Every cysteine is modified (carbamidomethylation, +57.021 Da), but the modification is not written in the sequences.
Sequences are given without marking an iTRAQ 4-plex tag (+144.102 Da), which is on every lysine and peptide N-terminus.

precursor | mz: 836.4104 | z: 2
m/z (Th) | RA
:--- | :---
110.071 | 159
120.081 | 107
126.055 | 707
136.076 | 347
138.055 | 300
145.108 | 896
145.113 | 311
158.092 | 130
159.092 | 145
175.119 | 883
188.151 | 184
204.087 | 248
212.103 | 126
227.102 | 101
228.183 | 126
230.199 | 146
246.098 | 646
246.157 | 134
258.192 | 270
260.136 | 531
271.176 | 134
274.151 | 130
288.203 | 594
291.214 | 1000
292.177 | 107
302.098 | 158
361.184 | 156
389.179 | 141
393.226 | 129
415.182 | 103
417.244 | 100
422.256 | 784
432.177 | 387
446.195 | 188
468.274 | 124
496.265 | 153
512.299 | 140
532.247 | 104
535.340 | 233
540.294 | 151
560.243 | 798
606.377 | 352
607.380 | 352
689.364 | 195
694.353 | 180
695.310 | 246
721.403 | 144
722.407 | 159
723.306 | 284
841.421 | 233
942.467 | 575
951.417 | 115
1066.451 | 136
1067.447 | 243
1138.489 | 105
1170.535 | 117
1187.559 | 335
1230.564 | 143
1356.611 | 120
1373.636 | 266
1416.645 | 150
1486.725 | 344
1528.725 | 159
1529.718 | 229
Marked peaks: 136.076 (Y immonium), 145.108 (whole tag), 260.136 (b1), 291.214 (y1), 302.098 (internal-DDA), 361.184 (a2), 389.179 (b2), 415.182 (internal-LDDA), 422.256 (y2), 532.247 (a4), 535.340 (y3), 560.243 (b4), 606.377 (y4), 695.310 (a5), 721.403 (y5), 723.306 (b5), 951.417 (b7), 1066.451 (b8)
Best hit: DEGNYLDDALMK (confident)
Chemical formula: C66[13C]6H114N16[15N]2O25S; Matched intensity: 37%; Backbone bonds with an ion: 9 of 11; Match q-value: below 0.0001; Protein match: Annexin A4 (Anxa4, P97429); Stretches of unproven order: G3-N4, L6-D7

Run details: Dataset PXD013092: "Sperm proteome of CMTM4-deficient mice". The biological source of the sample is Mus musculus. Sample details: material: sperm; itraq mix: Cmtm4 knockout and wild type. Enzyme used for proteolysis: trypsin. Note that the instrument was Q Exactive.